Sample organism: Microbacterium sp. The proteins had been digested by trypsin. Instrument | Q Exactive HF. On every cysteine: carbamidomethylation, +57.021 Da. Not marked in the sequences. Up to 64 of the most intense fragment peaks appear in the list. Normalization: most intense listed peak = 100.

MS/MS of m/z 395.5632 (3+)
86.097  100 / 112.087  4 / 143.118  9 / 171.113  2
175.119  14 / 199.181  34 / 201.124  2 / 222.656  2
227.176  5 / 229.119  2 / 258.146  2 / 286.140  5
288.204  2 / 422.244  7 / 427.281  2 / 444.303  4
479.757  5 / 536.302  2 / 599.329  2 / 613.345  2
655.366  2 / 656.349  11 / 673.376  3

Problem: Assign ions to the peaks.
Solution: 175.119 (y1), 444.303 (y3), 222.656 (y3^2), 673.376 (y6), 422.244 (y8^2), 479.757 (y9^2), 536.302 (y10^2), 227.176 (b2), 427.281 (y3-NH3), 599.329 (y5-NH3), 655.366 (y6-H2O), 656.349 (y6-NH3), 199.181 (a2), 143.118 (internal GI-CO), 171.113 (internal GI), 201.124 (internal LD-CO), 229.119 (internal LD), 286.140 (internal LDG), 86.097 (imm. L/I), 112.087 (imm. R-NH3)

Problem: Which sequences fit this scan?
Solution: LLDGIGGDLRR
Match confidence: secure, 99%

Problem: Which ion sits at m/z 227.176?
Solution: m/z 227.176, ion b2, the first 2 residues (LL), charge 1+.